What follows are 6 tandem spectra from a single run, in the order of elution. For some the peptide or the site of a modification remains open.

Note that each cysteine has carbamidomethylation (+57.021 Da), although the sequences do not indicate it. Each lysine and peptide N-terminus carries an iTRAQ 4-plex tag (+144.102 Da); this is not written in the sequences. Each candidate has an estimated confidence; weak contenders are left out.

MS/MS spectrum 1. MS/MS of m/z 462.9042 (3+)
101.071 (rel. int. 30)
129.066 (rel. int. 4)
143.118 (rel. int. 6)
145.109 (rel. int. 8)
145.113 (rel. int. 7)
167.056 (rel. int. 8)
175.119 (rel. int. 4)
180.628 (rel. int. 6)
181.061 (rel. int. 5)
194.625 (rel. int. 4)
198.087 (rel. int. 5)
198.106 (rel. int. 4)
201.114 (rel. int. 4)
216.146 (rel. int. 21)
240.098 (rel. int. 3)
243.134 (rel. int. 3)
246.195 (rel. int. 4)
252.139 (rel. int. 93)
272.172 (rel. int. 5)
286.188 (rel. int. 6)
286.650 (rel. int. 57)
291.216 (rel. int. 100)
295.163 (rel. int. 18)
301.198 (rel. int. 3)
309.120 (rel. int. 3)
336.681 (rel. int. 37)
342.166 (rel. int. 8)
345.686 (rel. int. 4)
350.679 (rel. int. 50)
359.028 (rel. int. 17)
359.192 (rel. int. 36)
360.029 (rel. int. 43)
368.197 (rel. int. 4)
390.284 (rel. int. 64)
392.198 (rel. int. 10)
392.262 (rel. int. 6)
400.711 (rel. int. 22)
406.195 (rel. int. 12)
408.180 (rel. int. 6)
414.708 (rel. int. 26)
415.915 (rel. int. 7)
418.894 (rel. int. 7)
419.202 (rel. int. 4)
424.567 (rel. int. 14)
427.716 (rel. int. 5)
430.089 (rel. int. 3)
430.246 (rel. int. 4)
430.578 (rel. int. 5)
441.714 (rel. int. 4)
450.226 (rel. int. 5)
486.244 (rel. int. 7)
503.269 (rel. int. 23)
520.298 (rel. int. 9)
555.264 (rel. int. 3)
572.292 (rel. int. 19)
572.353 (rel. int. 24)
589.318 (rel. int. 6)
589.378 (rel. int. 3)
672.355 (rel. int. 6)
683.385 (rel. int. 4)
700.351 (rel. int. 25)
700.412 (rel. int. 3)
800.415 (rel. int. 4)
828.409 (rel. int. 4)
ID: RSDS(ph)QQAVK
Estimated probability: 0.99
Also possible: none close
Cleavages seen: 5 of 8 | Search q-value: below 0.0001 | Observed mass: 1385.691 Da
Peaks accounted for:
101.071 (rel. int. 30) Imm-Q
129.066 (rel. int. 4) ?
143.118 (rel. int. 6) ?
145.109 (rel. int. 8) cleaved tag
145.113 (rel. int. 7) ?
167.056 (rel. int. 8) ?
175.119 (rel. int. 4) ?
180.628 (rel. int. 6) ?
181.061 (rel. int. 5) ?
194.625 (rel. int. 4) b2²⁺
198.087 (rel. int. 5) ?
198.106 (rel. int. 4) ?
201.114 (rel. int. 4) ?
216.146 (rel. int. 21) ?
240.098 (rel. int. 3) ?
243.134 (rel. int. 3) b3-H2O²⁺
246.195 (rel. int. 4) ?
252.139 (rel. int. 93) b3²⁺
272.172 (rel. int. 5) ?
286.188 (rel. int. 6) ?
286.650 (rel. int. 57) b4-H3PO4²⁺
291.216 (rel. int. 100) y1
295.163 (rel. int. 18) ?
301.198 (rel. int. 3) ?
309.120 (rel. int. 3) ?
336.681 (rel. int. 37) ?
342.166 (rel. int. 8) ?
345.686 (rel. int. 4) ?
350.679 (rel. int. 50) b5-H3PO4²⁺
359.028 (rel. int. 17) ?
359.192 (rel. int. 36) ?
360.029 (rel. int. 43) ?
368.197 (rel. int. 4) ?
390.284 (rel. int. 64) y2
392.198 (rel. int. 10) ?
392.262 (rel. int. 6) ?
400.711 (rel. int. 22) ?
406.195 (rel. int. 12) ?
408.180 (rel. int. 6) ?
414.708 (rel. int. 26) b6-H3PO4²⁺
415.915 (rel. int. 7) ?
418.894 (rel. int. 7) ?
419.202 (rel. int. 4) ?
424.567 (rel. int. 14) ?
427.716 (rel. int. 5) ?
430.089 (rel. int. 3) ?
430.246 (rel. int. 4) precursor-H3PO4³⁺
430.578 (rel. int. 5) precursor-H3PO4³⁺+i
441.714 (rel. int. 4) ?
450.226 (rel. int. 5) b7-H3PO4²⁺
486.244 (rel. int. 7) b3-NH3
503.269 (rel. int. 23) b3
520.298 (rel. int. 9) ?
555.264 (rel. int. 3) ?
572.292 (rel. int. 19) b4-H3PO4
572.353 (rel. int. 24) y4-NH3
589.318 (rel. int. 6) ?
589.378 (rel. int. 3) y4
672.355 (rel. int. 6) ?
683.385 (rel. int. 4) ?
700.351 (rel. int. 25) b5-H3PO4
700.412 (rel. int. 3) y5-NH3
800.415 (rel. int. 4) ?
828.409 (rel. int. 4) b6-H3PO4

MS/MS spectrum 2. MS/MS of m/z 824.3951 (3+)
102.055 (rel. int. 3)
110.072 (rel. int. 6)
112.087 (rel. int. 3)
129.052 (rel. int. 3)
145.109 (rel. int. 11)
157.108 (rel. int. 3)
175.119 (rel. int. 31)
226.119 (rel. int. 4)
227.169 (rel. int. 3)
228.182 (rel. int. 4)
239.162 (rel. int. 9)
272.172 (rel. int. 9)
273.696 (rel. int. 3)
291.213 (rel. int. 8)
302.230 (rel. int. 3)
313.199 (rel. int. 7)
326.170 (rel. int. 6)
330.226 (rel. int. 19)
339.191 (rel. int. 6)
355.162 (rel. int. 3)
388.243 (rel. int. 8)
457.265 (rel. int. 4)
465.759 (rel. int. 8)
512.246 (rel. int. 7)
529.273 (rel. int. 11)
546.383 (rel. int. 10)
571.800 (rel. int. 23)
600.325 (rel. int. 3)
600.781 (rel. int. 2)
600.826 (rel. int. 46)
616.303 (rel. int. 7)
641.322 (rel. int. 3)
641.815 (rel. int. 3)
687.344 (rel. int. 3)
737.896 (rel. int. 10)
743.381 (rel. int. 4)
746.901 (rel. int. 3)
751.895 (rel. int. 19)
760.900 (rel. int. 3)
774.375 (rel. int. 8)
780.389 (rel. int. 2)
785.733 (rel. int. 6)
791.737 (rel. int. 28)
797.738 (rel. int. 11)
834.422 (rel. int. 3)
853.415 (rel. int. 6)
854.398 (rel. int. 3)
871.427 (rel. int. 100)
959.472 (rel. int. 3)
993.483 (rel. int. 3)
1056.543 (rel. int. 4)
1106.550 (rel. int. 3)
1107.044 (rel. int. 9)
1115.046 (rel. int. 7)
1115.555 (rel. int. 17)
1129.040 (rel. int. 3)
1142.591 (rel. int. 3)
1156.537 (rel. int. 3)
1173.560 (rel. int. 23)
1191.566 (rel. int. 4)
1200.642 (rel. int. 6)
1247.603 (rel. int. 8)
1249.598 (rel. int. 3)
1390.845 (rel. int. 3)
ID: SRS(ph)GSSQELDGKPSASPQER
Estimated probability: 0.40
Also possible: SRSGS(ph)SQELDGKPSASPQER (0.25); SRSGSS(ph)QELDGKPSASPQER (0.25)
Too few site-determining ions to place the modification firmly.
Observed mass: 2470.163 Da
Peaks accounted for for the first candidate:
102.055 (rel. int. 3) Imm-E
110.072 (rel. int. 6) ?
112.087 (rel. int. 3) Imm-R-NH3
129.052 (rel. int. 3) ?
145.109 (rel. int. 11) cleaved tag
157.108 (rel. int. 3) y1-H2O
175.119 (rel. int. 31) y1
226.119 (rel. int. 4) internal PQ
227.169 (rel. int. 3) ?
228.182 (rel. int. 4) ?
239.162 (rel. int. 9) ?
272.172 (rel. int. 9) ?
273.696 (rel. int. 3) ?
291.213 (rel. int. 8) ?
302.230 (rel. int. 3) internal GK-CO
313.199 (rel. int. 7) ?
326.170 (rel. int. 6) ?
330.226 (rel. int. 19) internal GK
339.191 (rel. int. 6) ?
355.162 (rel. int. 3) internal PQE
388.243 (rel. int. 8) b2
457.265 (rel. int. 4) b3-H3PO4
465.759 (rel. int. 8) ?
512.246 (rel. int. 7) y4-NH3
529.273 (rel. int. 11) y4
546.383 (rel. int. 10) ?
571.800 (rel. int. 23) ?
600.325 (rel. int. 3) ?
600.781 (rel. int. 2) ?
600.826 (rel. int. 46) y10²⁺
616.303 (rel. int. 7) y5
641.322 (rel. int. 3) ?
641.815 (rel. int. 3) ?
687.344 (rel. int. 3) y6
737.896 (rel. int. 10) ?
743.381 (rel. int. 4) ?
746.901 (rel. int. 3) ?
751.895 (rel. int. 19) b12-H3PO4²⁺
760.900 (rel. int. 3) ?
774.375 (rel. int. 8) y7
780.389 (rel. int. 2) ?
785.733 (rel. int. 6) ?
791.737 (rel. int. 28) precursor-H3PO4³⁺
797.738 (rel. int. 11) ?
834.422 (rel. int. 3) y14-H2O²⁺
853.415 (rel. int. 6) y8-H2O
854.398 (rel. int. 3) y8-NH3
871.427 (rel. int. 100) y8
959.472 (rel. int. 3) ?
993.483 (rel. int. 3) y18-H3PO4²⁺
1056.543 (rel. int. 4) ?
1106.550 (rel. int. 3) ?
1107.044 (rel. int. 9) ?
1115.046 (rel. int. 7) ?
1115.555 (rel. int. 17) ?
1129.040 (rel. int. 3) ?
1142.591 (rel. int. 3) ?
1156.537 (rel. int. 3) ?
1173.560 (rel. int. 23) b10-H3PO4
1191.566 (rel. int. 4) ?
1200.642 (rel. int. 6) y10
1247.603 (rel. int. 8) ?
1249.598 (rel. int. 3) ?
1390.845 (rel. int. 3) ?

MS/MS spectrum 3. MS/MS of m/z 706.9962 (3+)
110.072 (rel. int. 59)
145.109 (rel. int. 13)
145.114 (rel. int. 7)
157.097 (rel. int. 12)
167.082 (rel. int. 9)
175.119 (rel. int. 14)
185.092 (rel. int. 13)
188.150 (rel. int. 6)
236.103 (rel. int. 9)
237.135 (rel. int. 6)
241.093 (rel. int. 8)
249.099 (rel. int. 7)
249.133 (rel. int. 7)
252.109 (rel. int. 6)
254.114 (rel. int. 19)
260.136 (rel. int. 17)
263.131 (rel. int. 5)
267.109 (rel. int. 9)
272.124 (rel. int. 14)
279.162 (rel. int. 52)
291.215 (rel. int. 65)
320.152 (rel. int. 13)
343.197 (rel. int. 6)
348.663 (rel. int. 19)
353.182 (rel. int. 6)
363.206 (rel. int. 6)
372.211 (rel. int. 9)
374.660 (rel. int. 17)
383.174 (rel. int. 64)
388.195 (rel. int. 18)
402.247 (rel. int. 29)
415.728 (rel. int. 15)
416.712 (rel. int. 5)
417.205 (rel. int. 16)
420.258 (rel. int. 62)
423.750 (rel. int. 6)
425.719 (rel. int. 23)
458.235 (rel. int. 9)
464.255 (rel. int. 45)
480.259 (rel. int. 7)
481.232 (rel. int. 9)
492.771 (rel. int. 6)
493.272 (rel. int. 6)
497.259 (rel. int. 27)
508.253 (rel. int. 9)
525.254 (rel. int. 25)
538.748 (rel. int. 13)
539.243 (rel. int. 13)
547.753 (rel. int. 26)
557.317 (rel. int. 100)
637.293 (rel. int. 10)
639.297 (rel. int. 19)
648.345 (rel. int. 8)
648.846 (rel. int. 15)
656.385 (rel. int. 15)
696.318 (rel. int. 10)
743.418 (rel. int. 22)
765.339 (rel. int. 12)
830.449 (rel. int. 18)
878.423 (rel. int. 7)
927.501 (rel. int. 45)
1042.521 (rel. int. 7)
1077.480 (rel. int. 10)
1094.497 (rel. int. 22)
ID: DQHNGS(ph)LTDPSSVHEK
Estimated probability: 0.95
Also possible: none close
Cleavages seen: 13 of 15 | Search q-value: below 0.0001 | Observed mass: 2117.967 Da
Peaks accounted for:
110.072 (rel. int. 59) Imm-H
145.109 (rel. int. 13) cleaved tag
145.114 (rel. int. 7) ?
157.097 (rel. int. 12) internal PS-CO
167.082 (rel. int. 9) internal PS-H2O
175.119 (rel. int. 14) ?
185.092 (rel. int. 13) internal PS
188.150 (rel. int. 6) ?
236.103 (rel. int. 9) ?
237.135 (rel. int. 6) internal VH
241.093 (rel. int. 8) ?
249.099 (rel. int. 7) internal HE-H2O
249.133 (rel. int. 7) ?
252.109 (rel. int. 6) internal HN
254.114 (rel. int. 19) internal PSS-H2O
260.136 (rel. int. 17) b1
263.131 (rel. int. 5) b3²⁺
267.109 (rel. int. 9) internal HE
272.124 (rel. int. 14) internal PSS
279.162 (rel. int. 52) y3²⁺
291.215 (rel. int. 65) y1
320.152 (rel. int. 13) b4²⁺
343.197 (rel. int. 6) ?
348.663 (rel. int. 19) b5²⁺
353.182 (rel. int. 6) ?
363.206 (rel. int. 6) y5-H2O²⁺
372.211 (rel. int. 9) y5²⁺
374.660 (rel. int. 17) ?
383.174 (rel. int. 64) b6-H3PO4²⁺
388.195 (rel. int. 18) b2
402.247 (rel. int. 29) y2-H2O
415.728 (rel. int. 15) y6²⁺
416.712 (rel. int. 5) ?
417.205 (rel. int. 16) ?
420.258 (rel. int. 62) y2
423.750 (rel. int. 6) ?
425.719 (rel. int. 23) ?
458.235 (rel. int. 9) ?
464.255 (rel. int. 45) y7²⁺
480.259 (rel. int. 7) ?
481.232 (rel. int. 9) ?
492.771 (rel. int. 6) ?
493.272 (rel. int. 6) ?
497.259 (rel. int. 27) a3
508.253 (rel. int. 9) internal PSSVH
525.254 (rel. int. 25) b3
538.748 (rel. int. 13) ?
539.243 (rel. int. 13) ?
547.753 (rel. int. 26) b9-H3PO4²⁺
557.317 (rel. int. 100) y3
637.293 (rel. int. 10) internal PSSVHE
639.297 (rel. int. 19) b4
648.345 (rel. int. 8) ?
648.846 (rel. int. 15) ?
656.385 (rel. int. 15) y4
696.318 (rel. int. 10) b5
743.418 (rel. int. 22) y5
765.339 (rel. int. 12) b6-H3PO4
830.449 (rel. int. 18) y6
878.423 (rel. int. 7) b7-H3PO4
927.501 (rel. int. 45) y7
1042.521 (rel. int. 7) y8
1077.480 (rel. int. 10) ?
1094.497 (rel. int. 22) b9-H3PO4

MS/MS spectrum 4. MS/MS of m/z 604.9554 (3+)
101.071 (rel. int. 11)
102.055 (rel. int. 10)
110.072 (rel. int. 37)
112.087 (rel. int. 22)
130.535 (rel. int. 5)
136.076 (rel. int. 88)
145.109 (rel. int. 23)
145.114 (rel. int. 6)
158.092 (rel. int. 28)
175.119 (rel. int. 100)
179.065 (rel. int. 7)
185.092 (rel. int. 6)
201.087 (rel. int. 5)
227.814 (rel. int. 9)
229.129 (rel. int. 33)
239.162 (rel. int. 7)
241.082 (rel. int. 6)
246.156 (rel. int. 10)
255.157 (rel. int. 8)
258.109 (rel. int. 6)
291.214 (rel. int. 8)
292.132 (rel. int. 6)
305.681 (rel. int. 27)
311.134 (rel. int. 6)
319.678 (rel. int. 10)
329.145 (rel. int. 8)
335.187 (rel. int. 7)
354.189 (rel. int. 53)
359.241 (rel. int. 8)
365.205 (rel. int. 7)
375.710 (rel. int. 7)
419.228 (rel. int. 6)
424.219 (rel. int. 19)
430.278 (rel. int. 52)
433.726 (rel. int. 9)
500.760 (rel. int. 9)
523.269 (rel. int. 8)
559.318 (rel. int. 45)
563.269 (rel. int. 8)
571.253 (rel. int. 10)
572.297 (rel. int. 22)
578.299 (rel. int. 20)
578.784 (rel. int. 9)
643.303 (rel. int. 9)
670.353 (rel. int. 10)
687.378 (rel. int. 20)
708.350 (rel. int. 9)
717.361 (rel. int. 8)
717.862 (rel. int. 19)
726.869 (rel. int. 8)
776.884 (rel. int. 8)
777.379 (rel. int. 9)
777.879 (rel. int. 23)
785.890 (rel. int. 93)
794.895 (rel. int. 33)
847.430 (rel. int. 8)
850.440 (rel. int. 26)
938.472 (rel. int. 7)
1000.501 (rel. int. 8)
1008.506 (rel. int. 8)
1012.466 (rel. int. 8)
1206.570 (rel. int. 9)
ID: HARES(ph)ASYQEALAR
Estimated probability: 0.98
Also possible: none close
Cleavages seen: 10 of 13 | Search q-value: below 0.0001 | Observed mass: 1811.844 Da
Peaks accounted for:
101.071 (rel. int. 11) Imm-Q
102.055 (rel. int. 10) Imm-E
110.072 (rel. int. 37) Imm-H
112.087 (rel. int. 22) Imm-R-NH3
130.535 (rel. int. 5) ?
136.076 (rel. int. 88) Imm-Y
145.109 (rel. int. 23) cleaved tag
145.114 (rel. int. 6) ?
158.092 (rel. int. 28) y1-NH3
175.119 (rel. int. 100) y1
179.065 (rel. int. 7) ?
185.092 (rel. int. 6) ?
201.087 (rel. int. 5) internal EA
227.814 (rel. int. 9) ?
229.129 (rel. int. 33) y2-NH3
239.162 (rel. int. 7) ?
241.082 (rel. int. 6) ?
246.156 (rel. int. 10) y2
255.157 (rel. int. 8) b3²⁺
258.109 (rel. int. 6) internal QE
291.214 (rel. int. 8) ?
292.132 (rel. int. 6) internal YQ
305.681 (rel. int. 27) ?
311.134 (rel. int. 6) internal QEA-H2O
319.678 (rel. int. 10) b4²⁺
329.145 (rel. int. 8) internal QEA
335.187 (rel. int. 7) y6-H2O²⁺
354.189 (rel. int. 53) b5-H3PO4²⁺
359.241 (rel. int. 8) y3
365.205 (rel. int. 7) ?
375.710 (rel. int. 7) ?
419.228 (rel. int. 6) ?
424.219 (rel. int. 19) ?
430.278 (rel. int. 52) y4
433.726 (rel. int. 9) ?
500.760 (rel. int. 9) ?
523.269 (rel. int. 8) ?
559.318 (rel. int. 45) y5
563.269 (rel. int. 8) ?
571.253 (rel. int. 10) ?
572.297 (rel. int. 22) precursor-H3PO4³⁺
578.299 (rel. int. 20) ?
578.784 (rel. int. 9) b9-H3PO4²⁺
643.303 (rel. int. 9) b10-H3PO4²⁺
670.353 (rel. int. 10) y6-NH3
687.378 (rel. int. 20) y6
708.350 (rel. int. 9) ?
717.361 (rel. int. 8) y13-H3PO4²⁺
717.862 (rel. int. 19) ?
726.869 (rel. int. 8) ?
776.884 (rel. int. 8) ?
777.379 (rel. int. 9) ?
777.879 (rel. int. 23) ?
785.890 (rel. int. 93) ?
794.895 (rel. int. 33) ?
847.430 (rel. int. 8) ?
850.440 (rel. int. 26) y7
938.472 (rel. int. 7) ?
1000.501 (rel. int. 8) ?
1008.506 (rel. int. 8) y9
1012.466 (rel. int. 8) ?
1206.570 (rel. int. 9) y11-H3PO4

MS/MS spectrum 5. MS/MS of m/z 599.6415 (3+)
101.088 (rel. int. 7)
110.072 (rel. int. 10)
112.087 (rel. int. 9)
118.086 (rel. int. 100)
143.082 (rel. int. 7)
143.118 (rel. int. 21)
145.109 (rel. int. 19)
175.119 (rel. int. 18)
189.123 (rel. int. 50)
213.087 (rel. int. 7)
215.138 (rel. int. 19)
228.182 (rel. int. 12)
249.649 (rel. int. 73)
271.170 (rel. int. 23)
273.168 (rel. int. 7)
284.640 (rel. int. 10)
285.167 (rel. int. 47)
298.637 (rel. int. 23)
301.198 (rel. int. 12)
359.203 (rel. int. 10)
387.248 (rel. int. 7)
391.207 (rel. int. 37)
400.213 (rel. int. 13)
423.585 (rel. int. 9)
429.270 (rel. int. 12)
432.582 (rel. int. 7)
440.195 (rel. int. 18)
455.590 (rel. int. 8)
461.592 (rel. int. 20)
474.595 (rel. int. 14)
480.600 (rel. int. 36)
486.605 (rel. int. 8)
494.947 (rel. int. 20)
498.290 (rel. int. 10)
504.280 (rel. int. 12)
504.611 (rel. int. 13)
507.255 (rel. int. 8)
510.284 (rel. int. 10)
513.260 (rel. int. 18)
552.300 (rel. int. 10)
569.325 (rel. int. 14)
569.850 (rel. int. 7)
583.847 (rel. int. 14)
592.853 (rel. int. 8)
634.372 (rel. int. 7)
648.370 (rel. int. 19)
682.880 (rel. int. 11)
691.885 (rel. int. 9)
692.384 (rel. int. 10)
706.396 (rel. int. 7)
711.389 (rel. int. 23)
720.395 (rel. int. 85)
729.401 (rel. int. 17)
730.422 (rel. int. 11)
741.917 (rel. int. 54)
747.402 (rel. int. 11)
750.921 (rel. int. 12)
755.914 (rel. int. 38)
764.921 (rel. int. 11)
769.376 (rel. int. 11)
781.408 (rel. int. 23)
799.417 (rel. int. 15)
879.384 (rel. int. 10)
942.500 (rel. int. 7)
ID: QRS(ph)APDLKESGAAV
Estimated probability: 0.99
Also possible: none close
Cleavages seen: 6 of 13 | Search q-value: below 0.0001 | Observed mass: 1795.903 Da
Peaks accounted for:
101.088 (rel. int. 7) ?
110.072 (rel. int. 10) ?
112.087 (rel. int. 9) Imm-R-NH3
118.086 (rel. int. 100) y1
143.082 (rel. int. 7) internal AA
143.118 (rel. int. 21) ?
145.109 (rel. int. 19) cleaved tag
175.119 (rel. int. 18) ?
189.123 (rel. int. 50) y2
213.087 (rel. int. 7) internal PD
215.138 (rel. int. 19) b2²⁺
228.182 (rel. int. 12) ?
249.649 (rel. int. 73) b3-H3PO4²⁺
271.170 (rel. int. 23) ?
273.168 (rel. int. 7) b1
284.640 (rel. int. 10) ?
285.167 (rel. int. 47) b4-H3PO4²⁺
298.637 (rel. int. 23) b3²⁺
301.198 (rel. int. 12) ?
359.203 (rel. int. 10) ?
387.248 (rel. int. 7) ?
391.207 (rel. int. 37) b6-H3PO4²⁺
400.213 (rel. int. 13) ?
423.585 (rel. int. 9) ?
429.270 (rel. int. 12) b2
432.582 (rel. int. 7) ?
440.195 (rel. int. 18) b6²⁺
455.590 (rel. int. 8) ?
461.592 (rel. int. 20) ?
474.595 (rel. int. 14) ?
480.600 (rel. int. 36) ?
486.605 (rel. int. 8) ?
494.947 (rel. int. 20) ?
498.290 (rel. int. 10) b3-H3PO4
504.280 (rel. int. 12) ?
504.611 (rel. int. 13) ?
507.255 (rel. int. 8) ?
510.284 (rel. int. 10) ?
513.260 (rel. int. 18) ?
552.300 (rel. int. 10) ?
569.325 (rel. int. 14) b4-H3PO4
569.850 (rel. int. 7) ?
583.847 (rel. int. 14) b8-H3PO4²⁺
592.853 (rel. int. 8) ?
634.372 (rel. int. 7) ?
648.370 (rel. int. 19) b9-H3PO4²⁺
682.880 (rel. int. 11) ?
691.885 (rel. int. 9) b10-H3PO4²⁺
692.384 (rel. int. 10) b10-H3PO4²⁺+i
706.396 (rel. int. 7) ?
711.389 (rel. int. 23) ?
720.395 (rel. int. 85) b11-H3PO4²⁺
729.401 (rel. int. 17) ?
730.422 (rel. int. 11) ?
741.917 (rel. int. 54) ?
747.402 (rel. int. 11) ?
750.921 (rel. int. 12) ?
755.914 (rel. int. 38) b12-H3PO4²⁺
764.921 (rel. int. 11) ?
769.376 (rel. int. 11) ?
781.408 (rel. int. 23) b6-H3PO4
799.417 (rel. int. 15) ?
879.384 (rel. int. 10) b6
942.500 (rel. int. 7) ?

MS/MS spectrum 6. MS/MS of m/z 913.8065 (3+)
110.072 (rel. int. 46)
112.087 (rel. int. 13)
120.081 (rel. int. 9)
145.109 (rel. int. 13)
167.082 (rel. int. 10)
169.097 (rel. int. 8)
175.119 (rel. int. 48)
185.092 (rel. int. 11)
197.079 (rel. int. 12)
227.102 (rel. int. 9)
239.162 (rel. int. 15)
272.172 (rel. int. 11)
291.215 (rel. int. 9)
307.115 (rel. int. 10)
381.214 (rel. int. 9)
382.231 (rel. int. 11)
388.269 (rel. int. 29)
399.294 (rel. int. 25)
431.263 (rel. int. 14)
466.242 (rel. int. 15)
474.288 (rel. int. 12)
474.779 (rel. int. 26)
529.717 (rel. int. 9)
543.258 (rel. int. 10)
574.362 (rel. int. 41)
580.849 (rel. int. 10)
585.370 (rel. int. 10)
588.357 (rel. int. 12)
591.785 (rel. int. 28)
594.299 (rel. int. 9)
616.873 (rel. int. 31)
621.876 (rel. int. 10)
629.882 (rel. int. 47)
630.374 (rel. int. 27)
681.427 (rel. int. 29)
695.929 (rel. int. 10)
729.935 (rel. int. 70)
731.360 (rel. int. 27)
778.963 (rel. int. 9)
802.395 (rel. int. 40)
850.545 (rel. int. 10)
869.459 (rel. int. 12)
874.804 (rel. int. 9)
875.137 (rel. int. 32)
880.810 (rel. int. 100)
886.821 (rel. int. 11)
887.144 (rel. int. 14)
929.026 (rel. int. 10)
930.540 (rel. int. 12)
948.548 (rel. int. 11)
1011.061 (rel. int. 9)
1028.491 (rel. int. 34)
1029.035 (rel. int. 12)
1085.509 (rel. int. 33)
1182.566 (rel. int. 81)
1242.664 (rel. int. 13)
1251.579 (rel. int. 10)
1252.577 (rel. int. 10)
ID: unknown
Observed mass: 2738.398 Da

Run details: The biological material was derived from Mus musculus. Sample conditions: material: primary astrocytes; extract: singly phosphorylated peptides; fraction: 2. The peptides result from digestion with trypsin. MS/MS acquired on Q Exactive.